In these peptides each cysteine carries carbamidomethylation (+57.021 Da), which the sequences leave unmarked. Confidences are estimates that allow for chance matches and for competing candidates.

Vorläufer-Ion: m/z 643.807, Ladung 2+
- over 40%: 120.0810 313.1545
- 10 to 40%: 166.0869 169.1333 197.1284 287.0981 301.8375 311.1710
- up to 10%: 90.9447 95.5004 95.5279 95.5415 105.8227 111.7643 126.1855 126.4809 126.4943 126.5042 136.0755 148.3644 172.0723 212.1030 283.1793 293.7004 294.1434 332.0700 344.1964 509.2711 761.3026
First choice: GNDITYNPVFF
Conf.: 0.99
Modified residues: none
Monoisotopic mass: 1285.5979 Da
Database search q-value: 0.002
Protein: Probable Xaa-Pro aminopeptidase P (SMACR_08089, A0A8S8ZKU6)
Position in protein: 280-290
Cleavage: one end was not made by the enzyme
Order not fixed by the main ion series: G1-N2, I4-N7, P8-V9
Assigned peaks:
120.0810,imm. F
136.0755,imm. Y
166.0869,y1
169.1333,internal PV-28
172.0723,b2
197.1284,internal PV
212.1030,internal NP
287.0981,b3
311.1710,internal NPV
313.1545,y2
344.1964,internal PVF
509.2711,y4
761.3026,b7-17

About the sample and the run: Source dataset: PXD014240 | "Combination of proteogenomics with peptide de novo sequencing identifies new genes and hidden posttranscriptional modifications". This one is from Sordaria macrospora. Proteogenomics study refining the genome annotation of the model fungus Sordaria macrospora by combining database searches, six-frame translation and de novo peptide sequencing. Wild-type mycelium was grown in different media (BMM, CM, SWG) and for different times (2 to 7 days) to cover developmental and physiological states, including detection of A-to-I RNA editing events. Sample conditions: strain: R19027 (wild type); genotype: wild type; genome: PRJNA391581; material: mycelium; time: 7 days; medium: BMM liquid medium; method: trypsin digestion, pH 8. The protease used was trypsin.